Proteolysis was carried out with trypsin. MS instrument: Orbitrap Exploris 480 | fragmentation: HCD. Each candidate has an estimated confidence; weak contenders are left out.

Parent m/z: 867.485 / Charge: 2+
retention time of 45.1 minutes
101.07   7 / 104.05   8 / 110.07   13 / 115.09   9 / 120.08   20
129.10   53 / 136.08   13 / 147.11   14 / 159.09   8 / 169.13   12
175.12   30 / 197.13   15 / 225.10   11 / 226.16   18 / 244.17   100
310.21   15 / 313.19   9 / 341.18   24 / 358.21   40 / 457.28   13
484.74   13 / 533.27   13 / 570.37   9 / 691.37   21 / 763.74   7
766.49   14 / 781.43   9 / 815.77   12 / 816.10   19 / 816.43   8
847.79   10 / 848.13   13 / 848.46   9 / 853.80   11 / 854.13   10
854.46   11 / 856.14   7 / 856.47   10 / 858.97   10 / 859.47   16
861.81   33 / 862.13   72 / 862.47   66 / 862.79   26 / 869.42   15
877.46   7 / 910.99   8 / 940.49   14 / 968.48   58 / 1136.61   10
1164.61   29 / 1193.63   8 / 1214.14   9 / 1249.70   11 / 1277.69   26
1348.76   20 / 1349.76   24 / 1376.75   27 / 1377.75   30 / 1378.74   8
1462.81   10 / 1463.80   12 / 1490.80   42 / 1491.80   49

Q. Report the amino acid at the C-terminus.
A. K, lysine.

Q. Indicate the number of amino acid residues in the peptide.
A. 14 amino acid residues.

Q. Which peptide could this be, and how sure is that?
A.
1) RWMFTFVPVLVNPK | very high, 99%

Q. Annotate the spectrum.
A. y1 +K at 147.11, y2 +P at 244.17, y3 +N at 358.21, y4 +V at 457.28, y7 +PVL at 766.49, b6 at 869.42, b7 +V at 968.48, b7++ at 484.74, b8++ +P at 533.27, b9 +V at 1164.61, b10 +L at 1277.69, b11 +V at 1376.75, b12 +N at 1490.80, y1-H2O at 129.10, y2-H2O at 226.16, y3-NH3 at 341.18, a7 at 940.49, a9 at 1136.61, a10 at 1249.70, a11 at 1348.76, a12 at 1462.81, precursor-NH3++ at 858.97, internal PVL at 310.21, immonium M at 104.05, immonium F at 120.08, immonium W at 159.09, precursor-NH3++ isotope at 859.47, a11 isotope at 1349.76, b11 isotope at 1377.75, b12 isotope at 1491.80

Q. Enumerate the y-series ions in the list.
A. y1, y2, y3, y4 and y7.

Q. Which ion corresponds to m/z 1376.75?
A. mz=1376.75; ion=b11; description=the first 11 residues (RWMFTFVPVLV), charge 1+

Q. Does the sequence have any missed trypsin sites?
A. 1 missed: after R1.

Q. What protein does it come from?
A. beta-N-acetylhexosaminidase (Amuc_1815, B2UN22), residues 696 to 709.